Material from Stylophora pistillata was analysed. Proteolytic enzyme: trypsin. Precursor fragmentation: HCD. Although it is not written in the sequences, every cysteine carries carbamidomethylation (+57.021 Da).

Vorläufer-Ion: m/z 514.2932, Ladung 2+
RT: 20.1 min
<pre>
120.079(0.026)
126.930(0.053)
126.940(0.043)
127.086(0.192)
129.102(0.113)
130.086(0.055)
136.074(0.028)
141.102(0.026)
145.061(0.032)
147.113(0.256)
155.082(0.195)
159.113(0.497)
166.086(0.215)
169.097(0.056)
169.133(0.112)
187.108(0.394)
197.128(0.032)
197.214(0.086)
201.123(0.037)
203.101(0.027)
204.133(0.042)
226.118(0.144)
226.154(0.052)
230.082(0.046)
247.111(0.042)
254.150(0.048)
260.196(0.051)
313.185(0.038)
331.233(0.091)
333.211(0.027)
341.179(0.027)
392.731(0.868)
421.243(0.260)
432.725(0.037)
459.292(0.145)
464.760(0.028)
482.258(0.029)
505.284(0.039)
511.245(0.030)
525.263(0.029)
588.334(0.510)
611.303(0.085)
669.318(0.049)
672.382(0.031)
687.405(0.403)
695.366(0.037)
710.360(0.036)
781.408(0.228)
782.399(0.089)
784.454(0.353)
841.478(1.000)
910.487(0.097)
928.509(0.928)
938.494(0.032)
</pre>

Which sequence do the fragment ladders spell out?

Precursor m/z = 514.2932, charge = 2+, neutral mass = 1026.572 Da.

From the C-terminus, the y series, with water plus one proton (19.018) as its origin:
y1 147.113: +128.095 = K
y2 260.196: +113.083 = L/I
y3 331.233: +71.037 = A
y4 459.292: +128.059 = Q
y5 588.334: +129.042 = E
y6 687.405: +99.071 = V
y7 784.454: +97.049 = P
y8 841.478: +57.024 = G
y9 928.509: +87.031 = S
Last y -> MH+ (whole peptide): 99.07 = V

b series (read from the N-terminus; start 1.007, a proton):
b2 187.108: +186.101 = perhaps S + V (order unknown)
b4 341.179: +154.071 = perhaps G + P (order unknown)

The spectrum is assigned to VSGPVEQALK, calculated mass 1026.571 Da. The steps do not tell L from I, so the letters chosen there are not shown by the ladders.

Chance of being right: 0.99
Matched peaks:
  841.48 y8
  928.51 y9
  392.73 y7^2+
  588.33 y5
  159.11 a2
  687.41 y6
  187.11 b2
  784.45 y7
  421.24 y8^2+
  147.11 y1
  155.08 internal GP
  127.09 internal GP-28
  459.29 y4
  226.12 b3-18
  129.10 y1-18
  169.13 internal PV-28
  910.49 y9-18
  331.23 y3
  169.10 b2-18
  130.09 y1-17
  260.20 y2
  254.15 internal GPV
  505.28 precursor-18^2+
  313.19 a4
  145.06 internal SG
  197.13 internal PV
  525.26 internal PVEQA
  464.76 y9^2+
  341.18 b4